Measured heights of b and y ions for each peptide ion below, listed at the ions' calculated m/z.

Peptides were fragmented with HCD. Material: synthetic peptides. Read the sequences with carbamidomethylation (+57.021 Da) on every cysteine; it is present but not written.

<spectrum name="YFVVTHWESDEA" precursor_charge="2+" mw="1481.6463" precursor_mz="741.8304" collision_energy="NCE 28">
<Mz>219.10 311.14 334.12 410.21 421.16 610.32 632.79 697.31 736.28 747.38 873.34 933.46 974.39 1062.50 1073.45 1149.54 1172.52 1264.56 1319.59 1393.61</Mz>
<height>0.08 1.00 0.03 0.26 0.06 0.09 0.09 0.04 0.04 0.05 0.07 0.07 0.17 0.22 0.28 0.08 0.35 0.24 0.05 0.04</height>
<ann>"y2+" "b2+" "y3+" "b3+" "y4+" "b5+" "b10++" "b11++" "y6+" "b6+" "y7+" "b7+" "y8+" "b8+" "y9+" "b9+" "y10+" "b10+" "y11+" "b11+"</ann>
</spectrum>

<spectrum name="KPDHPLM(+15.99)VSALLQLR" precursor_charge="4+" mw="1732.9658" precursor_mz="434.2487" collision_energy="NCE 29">
<Mz>175.12 226.15 265.18 288.20 341.18 341.18 344.69 357.24 416.26 418.21 467.74 478.24 511.26 529.35 546.78 603.32 642.43 688.38 713.47 835.41 1092.55</Mz>
<height>0.23 0.02 0.09 0.30 0.05 0.05 0.04 0.22 1.00 0.34 0.19 0.08 0.25 0.81 0.43 0.19 0.14 0.06 0.09 0.03 0.11</height>
<ann>"y1+" "b2+" "y4++" "y2+" "b9+++" "b3+" "b6++" "y6++" "y3+" "b7++" "b8++" "b4+" "b9++" "y4+" "b10++" "b11++" "y5+" "b6+" "y6+" "b7+" "b10+"</ann>
</spectrum>

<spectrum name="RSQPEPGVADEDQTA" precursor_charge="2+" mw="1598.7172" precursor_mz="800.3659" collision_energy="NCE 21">
<Mz>191.10 244.14 319.16 372.20 426.22 434.19 461.74 469.25 519.25 563.23 583.78 598.29 641.29 678.26 695.35 705.32 749.29 752.37 755.84 848.36 851.44 905.38 922.47 1002.44 1037.50 1131.48 1166.54 1228.53 1281.57 1356.59 1409.63</Mz>
<height>0.14 0.03 0.06 0.19 0.01 0.04 0.01 0.01 0.01 0.02 0.03 0.71 0.04 0.06 0.02 0.32 0.19 0.03 1.00 0.01 0.37 0.01 0.16 0.42 0.06 0.01 0.08 0.09 0.08 0.01 0.10</height>
<ann>"y2+" "b2+" "y3+" "b3+" "b8++" "y4+" "b9++" "b4+" "b10++" "y5+" "b11++" "b5+" "b12++" "y6+" "b6+" "b13++" "y7+" "b7+" "b14++" "y8+" "b8+" "y9+" "b9+" "y10+" "b10+" "y11+" "b11+" "y12+" "b12+" "y13+" "b13+"</ann>
</spectrum>

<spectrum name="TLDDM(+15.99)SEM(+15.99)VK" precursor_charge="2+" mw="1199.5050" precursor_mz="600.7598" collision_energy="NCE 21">
<Mz>147.11 215.14 246.18 330.17 378.67 393.22 436.18 445.19 493.69 522.26 550.24 609.29 679.26 756.33 808.30 871.35 955.34 986.38 1054.41 1099.46</Mz>
<height>0.06 0.43 0.02 0.10 0.01 0.03 0.01 0.04 0.15 0.02 0.10 0.10 0.01 0.06 0.01 0.15 0.02 1.00 0.03 0.01</height>
<ann>"y1+" "b2+" "y2+" "b3+" "y6++" "y3+" "y7++" "b4+" "y8++" "y4+" "y9++" "y5+" "b6+" "y6+" "b7+" "y7+" "b8+" "y8+" "b9+" "y9+"</ann>
</spectrum>

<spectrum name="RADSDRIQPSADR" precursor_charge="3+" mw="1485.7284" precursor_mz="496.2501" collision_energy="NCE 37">
<Mz>175.12 181.10 224.61 228.15 273.12 273.14 290.15 337.17 343.17 351.17 361.18 393.71 407.71 430.20 448.22 471.76 520.27 529.27 545.27 563.78 572.79 599.30 630.30 656.82 665.82 673.33 701.33 786.41 814.42 942.48</Mz>
<height>1.00 0.01 0.01 0.04 0.05 0.06 0.03 0.06 0.35 0.25 0.06 0.03 0.05 0.09 0.15 0.53 0.01 0.02 0.78 0.15 0.43 0.09 0.15 0.56 0.42 0.12 0.01 0.13 0.02 0.01</height>
<ann>"y1+" "y3++" "y4++" "b2+" "b5++" "y5++" "y2+" "y6++" "b3+" "b6++" "y3+" "y7++" "b7++" "b4+" "y4+" "y8++" "b9++" "y9++" "y5+" "b10++" "y10++" "b11++" "y11++" "b12++" "y12++" "y6+" "b6+" "y7+" "b7+" "b8+"</ann>
</spectrum>

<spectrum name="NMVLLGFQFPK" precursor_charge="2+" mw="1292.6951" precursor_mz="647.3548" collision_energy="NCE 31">
<Mz>147.11 244.17 246.09 345.16 391.23 458.24 519.29 666.36 723.38 836.47 949.55 1048.62</Mz>
<height>0.15 0.50 0.84 1.00 0.26 0.19 0.11 0.07 0.77 0.55 0.77 0.44</height>
<ann>"y1+" "y2+" "b2+" "b3+" "y3+" "b4+" "y4+" "y5+" "y6+" "y7+" "y8+" "y9+"</ann>
</spectrum>

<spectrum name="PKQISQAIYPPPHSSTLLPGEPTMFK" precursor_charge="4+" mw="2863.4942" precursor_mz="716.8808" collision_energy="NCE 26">
<Mz>147.11 226.15 294.18 354.21 377.22 433.76 453.72 467.30 510.27 515.29 612.34 623.32 682.39 752.36 753.43 772.89 809.39 821.42 857.78 866.51 866.95 869.95 906.44 918.47 923.50 980.04 1000.00 1019.52 1029.57</Mz>
<height>0.20 0.08 0.07 0.04 0.10 0.09 1.00 0.07 0.04 0.05 0.05 0.32 0.06 0.04 0.29 0.05 0.18 0.15 0.06 0.28 0.14 0.33 1.00 0.86 0.46 0.26 0.18 0.10 0.21</height>
<ann>"y1+" "b2+" "y2+" "b3+" "b7++" "b8++" "y8++" "b4+" "y9++" "b9++" "b11++" "y5+" "b6+" "y6+" "b7+" "y14++" "y7+" "y15++" "b24+++" "b8+" "b16++" "y16++" "y8+" "y17++" "b17++" "b18++" "y18++" "y9+" "b9+"</ann>
</spectrum>

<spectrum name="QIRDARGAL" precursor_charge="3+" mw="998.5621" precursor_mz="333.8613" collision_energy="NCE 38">
<Mz>132.10 199.63 203.14 242.15 260.16 370.71 379.72 398.25 416.26 434.74 436.26 487.30 513.28 584.32 602.33</Mz>
<height>1.00 0.09 0.11 0.02 0.02 0.19 0.58 0.13 0.15 0.05 0.14 0.56 0.15 0.91 0.27</height>
<ann>"y1+" "b3++" "y2+" "b2+" "y3+" "b6++" "y7++" "b3+" "y4+" "b8++" "y8++" "y5+" "b4+" "b5+" "y6+"</ann>
</spectrum>